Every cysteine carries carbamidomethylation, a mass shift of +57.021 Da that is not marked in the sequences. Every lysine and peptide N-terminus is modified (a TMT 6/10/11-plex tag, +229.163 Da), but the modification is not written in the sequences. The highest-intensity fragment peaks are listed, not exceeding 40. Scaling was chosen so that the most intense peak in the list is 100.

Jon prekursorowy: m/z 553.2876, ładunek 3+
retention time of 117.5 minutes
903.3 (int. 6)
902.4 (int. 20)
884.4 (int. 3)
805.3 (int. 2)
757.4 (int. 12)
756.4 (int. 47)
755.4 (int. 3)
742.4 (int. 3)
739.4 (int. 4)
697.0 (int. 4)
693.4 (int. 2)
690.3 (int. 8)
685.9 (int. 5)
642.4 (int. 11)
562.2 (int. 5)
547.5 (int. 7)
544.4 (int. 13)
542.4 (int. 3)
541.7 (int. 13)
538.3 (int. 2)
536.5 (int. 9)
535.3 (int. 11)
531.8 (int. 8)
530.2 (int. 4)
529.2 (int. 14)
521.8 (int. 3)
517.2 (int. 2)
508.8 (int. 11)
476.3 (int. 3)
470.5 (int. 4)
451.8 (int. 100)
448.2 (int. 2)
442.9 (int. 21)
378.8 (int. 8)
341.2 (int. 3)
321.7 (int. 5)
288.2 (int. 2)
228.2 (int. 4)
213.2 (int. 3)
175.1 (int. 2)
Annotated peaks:
175.1: y1
288.2: y2
442.9: y7-H2O++
448.2: y3
451.8: y7++
508.8: y8++
529.2: b3
530.2: b3 iso1
562.2: y4
642.4: b4
685.9: b10++
690.3: y5
739.4: b5-NH3
742.4: b11++
756.4: b5
757.4: b5 iso1
805.3: y6
902.4: y7
903.3: y7 iso1
Putative peptide: VAELNPDQNCIR
Confidence: 99%
Chemical formula: C66[13C]4H117N20[15N]O23S; Calculated monoisotopic mass: 1656.8456 Da; Explained intensity: 71%; Bond coverage: 9 of 11; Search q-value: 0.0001; Observed mass: 1656.841 Da; Order not shown by the fragments: V1-E3

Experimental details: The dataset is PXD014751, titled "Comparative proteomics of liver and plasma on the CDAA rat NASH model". Organism: Rattus norvegicus. Conditions of this sample: strain: Han Wistar (RjHan:WI); time: 12 weeks on diet; diet: CDAA and CSAA animals mixed in one TMT plex. The peptides come from proteins digested with trypsin. Instrument: Orbitrap Fusion Lumos; fragmentation: CID. The fragment scans are low resolution (about ±0.5 m/z).